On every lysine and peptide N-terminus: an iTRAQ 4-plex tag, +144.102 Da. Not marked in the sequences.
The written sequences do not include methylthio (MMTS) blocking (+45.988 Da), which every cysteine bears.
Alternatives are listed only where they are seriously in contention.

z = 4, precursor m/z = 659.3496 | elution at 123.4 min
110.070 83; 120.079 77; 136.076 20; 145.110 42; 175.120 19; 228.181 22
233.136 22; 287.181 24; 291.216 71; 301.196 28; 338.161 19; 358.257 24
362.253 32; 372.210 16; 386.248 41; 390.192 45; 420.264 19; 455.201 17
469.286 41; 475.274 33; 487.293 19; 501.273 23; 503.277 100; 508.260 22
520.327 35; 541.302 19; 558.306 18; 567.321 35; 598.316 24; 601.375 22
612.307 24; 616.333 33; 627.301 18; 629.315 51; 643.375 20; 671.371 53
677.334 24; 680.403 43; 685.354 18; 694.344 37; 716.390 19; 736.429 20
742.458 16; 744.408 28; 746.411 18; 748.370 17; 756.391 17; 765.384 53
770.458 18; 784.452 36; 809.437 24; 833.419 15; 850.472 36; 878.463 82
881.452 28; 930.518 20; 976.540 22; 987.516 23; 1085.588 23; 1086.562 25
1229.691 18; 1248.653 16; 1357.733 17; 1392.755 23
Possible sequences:
- MRFDALHAITGPYAHEIFEK - 99%
Mods: only the fixed ones | Formula: C116[13C]6H184N30[15N]2O31S | Theoretical neutral mass: 2633.3668 Da | Mass error: +0.9 ppm | Bond coverage: 11 of 19 | From protein: phosphoglucomutase (alpha-D-glucose-1,6-bisphosphate-dependent) (DN052_14245, Q5U754) | Protein positions: 208-227 | Species: Acidithiobacillus ferrooxidans | Measured neutral mass: 2633.369 Da
Fragment annotation:
110.070 83 <imm H>; 120.079 77 <imm F>; 136.076 20 <imm Y>; 145.110 42 <tag ion>; 175.120 19 <unassigned>; 228.181 22 <unassigned>
233.136 22 <unassigned>; 287.181 24 <unassigned>; 291.216 71 <y1>; 301.196 28 <unassigned>; 338.161 19 <unassigned>; 358.257 24 <unassigned>
362.253 32 <unassigned>; 372.210 16 <unassigned>; 386.248 41 <unassigned>; 390.192 45 <unassigned>; 420.264 19 <y2>; 455.201 17 <unassigned>
469.286 41 <unassigned>; 475.274 33 <unassigned>; 487.293 19 <unassigned>; 501.273 23 <unassigned>; 503.277 100 <unassigned>; 508.260 22 <b7^2+>
520.327 35 <unassigned>; 541.302 19 <unassigned>; 558.306 18 <unassigned>; 567.321 35 <y3>; 598.316 24 <unassigned>; 601.375 22 <unassigned>
612.307 24 <unassigned>; 616.333 33 <unassigned>; 627.301 18 <unassigned>; 629.315 51 <unassigned>; 643.375 20 <unassigned>; 671.371 53 <unassigned>
677.334 24 <unassigned>; 680.403 43 <y4>; 685.354 18 <unassigned>; 694.344 37 <b4>; 716.390 19 <unassigned>; 736.429 20 <unassigned>
742.458 16 <unassigned>; 744.408 28 <unassigned>; 746.411 18 <unassigned>; 748.370 17 <b5-17>; 756.391 17 <unassigned>; 765.384 53 <b5>
770.458 18 <unassigned>; 784.452 36 <unassigned>; 809.437 24 <y5>; 833.419 15 <unassigned>; 850.472 36 <a6>; 878.463 82 <b6>
881.452 28 <unassigned>; 930.518 20 <unassigned>; 976.540 22 <unassigned>; 987.516 23 <unassigned>; 1085.588 23 <unassigned>; 1086.562 25 <b8>
1229.691 18 <unassigned>; 1248.653 16 <unassigned>; 1357.733 17 <b11>; 1392.755 23 <unassigned>

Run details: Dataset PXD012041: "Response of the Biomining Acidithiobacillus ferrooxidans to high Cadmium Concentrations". This sample is of Acidithiobacillus ferrooxidans ATCC 53993 origin. The proteins underwent trypsin digestion. The mass spectrometer used for acquisition was TripleTOF 5600.